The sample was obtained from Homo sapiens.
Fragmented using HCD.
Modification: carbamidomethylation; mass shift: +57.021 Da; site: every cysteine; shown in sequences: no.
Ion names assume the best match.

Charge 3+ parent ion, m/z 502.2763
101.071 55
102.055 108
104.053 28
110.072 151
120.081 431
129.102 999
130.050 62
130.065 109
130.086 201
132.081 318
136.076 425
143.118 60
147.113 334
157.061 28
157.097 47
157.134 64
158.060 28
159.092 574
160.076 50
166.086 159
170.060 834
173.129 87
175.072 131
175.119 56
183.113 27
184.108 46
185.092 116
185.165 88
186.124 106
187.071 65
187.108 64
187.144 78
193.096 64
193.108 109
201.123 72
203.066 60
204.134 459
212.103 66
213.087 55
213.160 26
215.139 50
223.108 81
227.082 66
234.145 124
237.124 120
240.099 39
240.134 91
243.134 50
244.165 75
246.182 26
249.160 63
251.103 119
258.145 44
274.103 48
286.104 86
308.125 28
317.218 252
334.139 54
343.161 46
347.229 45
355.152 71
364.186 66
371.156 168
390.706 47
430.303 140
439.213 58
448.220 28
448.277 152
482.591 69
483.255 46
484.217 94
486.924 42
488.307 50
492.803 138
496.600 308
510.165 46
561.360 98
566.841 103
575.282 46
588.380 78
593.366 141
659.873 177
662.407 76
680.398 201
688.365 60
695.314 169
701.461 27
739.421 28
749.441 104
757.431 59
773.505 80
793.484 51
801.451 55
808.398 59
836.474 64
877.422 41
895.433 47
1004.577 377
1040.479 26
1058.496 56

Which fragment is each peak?
147.113 is y1 +K | 204.134 is y2 +G | 317.218 is y3 +I | 430.303 is y4 +I | 593.366 is y5 +Y | 680.398 is y6 +S | 793.484 is y7 +L | 1004.577 is y9 +PN | 566.841 is y10 2+ +K | 659.873 is y12 2+ +GE | 129.102 is y1-H2O | 130.086 is y1-NH3 | 186.124 is y2-H2O | 187.108 is y2-NH3 | 484.217 is b4-NH3 | 695.314 is b6-NH3 | 808.398 is b7-NH3 | 895.433 is b8-NH3 | 448.220 is b8-NH3 2+ | 1058.496 is b9-NH3 | 496.600 is parent-NH3 3+ | 364.186 is LSY internal | 575.282 is PNLSY internal | 688.365 is PNLSYI internal | 102.055 is immonium E | 136.076 is immonium Y | 159.092 is immonium W

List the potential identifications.
  WGEKPNLSYIIGK: very strong, 99%